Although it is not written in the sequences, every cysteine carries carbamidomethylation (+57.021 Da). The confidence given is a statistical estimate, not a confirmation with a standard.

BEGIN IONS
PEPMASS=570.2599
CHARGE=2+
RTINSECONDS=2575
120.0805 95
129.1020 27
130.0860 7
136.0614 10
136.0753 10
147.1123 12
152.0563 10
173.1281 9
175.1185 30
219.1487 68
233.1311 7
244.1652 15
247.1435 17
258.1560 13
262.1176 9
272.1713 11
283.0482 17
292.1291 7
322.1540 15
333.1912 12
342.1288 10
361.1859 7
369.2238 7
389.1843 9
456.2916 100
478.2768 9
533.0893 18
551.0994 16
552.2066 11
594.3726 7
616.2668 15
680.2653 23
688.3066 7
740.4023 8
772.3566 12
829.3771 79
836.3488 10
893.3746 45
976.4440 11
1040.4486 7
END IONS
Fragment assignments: 120.0805 (F immonium), 175.1185 (y1), 219.1487 (a2), 247.1435 (b2), 258.1560 (y2-CH4SO), 262.1176 (internal-FGG), 322.1540 (y2), 333.1912 (a4), 361.1859 (b4), 552.2066 (y4), 616.2668 (y5-CH4SO), 680.2653 (y5), 772.3566 (y7-CH4SO), 829.3771 (y8-CH4SO), 836.3488 (y7), 893.3746 (y8), 976.4440 (y9-CH4SO), 1040.4486 (y9)
Candidate peptides:
1. VFGGVQDDM[Oxidation]R (99%)
PTMs: oxidation on M9
Theoretical neutral mass: 1138.5077 Da
Mass error: -2.2 ppm
Share of listed intensity explained: 59%
Organism: Homo sapiens
Peptide ends: one end was not made by the enzyme
Order taken from the database: none

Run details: Sample origin: Homo sapiens. Conditions of this sample: strain: MOLM-14; material: cells; genotype: NRAS G12C; extract: multiplexed kinase inhibitor bead enrichment. Digestion enzyme: trypsin. Instrument: Q Exactive HF (fragmentation by HCD).